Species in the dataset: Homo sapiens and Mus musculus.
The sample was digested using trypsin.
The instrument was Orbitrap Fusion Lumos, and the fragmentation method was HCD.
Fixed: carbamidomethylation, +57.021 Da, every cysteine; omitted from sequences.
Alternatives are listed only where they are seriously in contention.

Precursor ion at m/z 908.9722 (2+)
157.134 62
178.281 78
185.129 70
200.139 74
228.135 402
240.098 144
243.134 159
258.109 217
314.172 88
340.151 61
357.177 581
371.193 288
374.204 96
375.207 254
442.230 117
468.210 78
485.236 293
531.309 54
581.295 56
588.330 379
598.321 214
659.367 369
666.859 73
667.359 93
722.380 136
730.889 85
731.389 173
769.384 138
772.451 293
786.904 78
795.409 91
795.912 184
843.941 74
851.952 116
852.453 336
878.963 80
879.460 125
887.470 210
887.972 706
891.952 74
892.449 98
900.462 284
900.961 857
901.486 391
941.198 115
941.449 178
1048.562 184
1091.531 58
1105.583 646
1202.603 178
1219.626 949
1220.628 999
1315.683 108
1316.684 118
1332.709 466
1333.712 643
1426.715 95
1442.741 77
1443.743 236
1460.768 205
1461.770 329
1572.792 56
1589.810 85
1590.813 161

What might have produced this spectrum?
[+43.0058]-ALEQLNGFELAGRPMK
Reliability: highly likely
Other possibilities: none

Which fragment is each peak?
157.134 (int(LA-CO)), 185.129 (int(LA)), 200.139 (a2), 228.135 (b2), 240.098 (int(EQ-H2O)), 243.134 (int(LE)), 258.109 (int(EQ)), 314.172 (int(ELA)), 357.177 (b3), 371.193 (int(LEQ)), 375.207 (y3), 468.210 (b4-NH3), 485.236 (b4), 531.309 (y4), 581.295 (b5-NH3), 588.330 (y5), 598.321 (b5), 659.367 (y6), 666.859 (y12++), 667.359 (y12++ isotope), 722.380 (y13-NH3++), 730.889 (y13++), 769.384 (b7), 772.451 (y7), 786.904 (y14-NH3++), 795.409 (y14++), 851.952 (y15++), 900.462 (precursor-NH3++), 901.486 (y8), 1048.562 (y9), 1105.583 (y10), 1202.603 (y11-NH3), 1219.626 (y11), 1220.628 (y11 isotope), 1315.683 (y12-NH3), 1316.684 (y12-NH3 isotope), 1332.709 (y12), 1333.712 (y12 isotope), 1442.741 (b13), 1443.743 (y13-NH3), 1460.768 (y13), 1461.770 (y13 isotope), 1572.792 (y14-NH3), 1589.810 (y14), 1590.813 (y14 isotope)